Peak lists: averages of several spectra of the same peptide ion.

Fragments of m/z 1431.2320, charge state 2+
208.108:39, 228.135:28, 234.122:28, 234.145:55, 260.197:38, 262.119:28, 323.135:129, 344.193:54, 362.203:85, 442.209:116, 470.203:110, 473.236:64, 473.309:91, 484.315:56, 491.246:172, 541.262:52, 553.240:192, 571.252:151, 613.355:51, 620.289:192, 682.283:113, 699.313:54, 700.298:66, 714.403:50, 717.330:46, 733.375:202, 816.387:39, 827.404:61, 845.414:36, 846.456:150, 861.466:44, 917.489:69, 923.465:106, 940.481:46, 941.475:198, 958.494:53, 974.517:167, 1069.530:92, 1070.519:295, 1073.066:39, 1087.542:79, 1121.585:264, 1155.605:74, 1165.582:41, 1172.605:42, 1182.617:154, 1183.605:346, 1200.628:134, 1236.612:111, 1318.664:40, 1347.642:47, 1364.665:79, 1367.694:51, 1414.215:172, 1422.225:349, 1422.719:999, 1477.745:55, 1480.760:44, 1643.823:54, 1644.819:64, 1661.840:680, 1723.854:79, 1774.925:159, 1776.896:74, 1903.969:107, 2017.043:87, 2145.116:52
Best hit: QPNFTEKLELPSLQDFGALLEEQSK, high
Modified residues: none | Molecular formula: C128H201N31O43 | Calculated monoisotopic mass: 2860.4495 Da | Backbone bonds with an ion: 18 of 24 | Order taken from the database: Q1-P2, N3-E6, P11-S12, S24-K25
Marked peaks: 208.108 b2-H2O; 234.122 internal NF-CO; 234.145 y2; 262.119 internal NF; 323.135 b3-NH3; 344.193 y3-H2O; 362.203 y3; 470.203 b4-NH3; 473.236 y4-H2O; 484.315 internal KLEL; 491.246 y4; 541.262 internal PSLQD; 571.252 b5-NH3; 620.289 y5; 699.313 b6-H2O; 700.298 b6-NH3; 717.330 b6; 733.375 y6; 827.404 b7-H2O; 845.414 b7; 846.456 y7; 917.489 y8; 940.481 b8-H2O; 941.475 b8-NH3; 958.494 b8; 974.517 y9; 1069.530 b9-H2O; 1070.519 b9-NH3; 1073.066 y19(2+); 1087.542 b9; 1121.585 y10; 1182.617 b10-H2O; 1183.605 b10-NH3; 1200.628 b10; 1236.612 y11; 1318.664 y23(2+); 1347.642 y12-NH3; 1364.665 y12; 1367.694 b12-NH3; 1422.225 parent-H2O(2+); 1422.719 parent-NH3(2+); 1477.745 y13; 1480.760 b13-NH3; 1643.823 y15-H2O; 1644.819 y15-NH3; 1661.840 y15; 1723.854 b15-NH3; 1774.925 y16; 1903.969 y17; 2017.043 y18; 2145.116 y19

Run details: This one is from Escherichia coli. Fragmentation | HCD.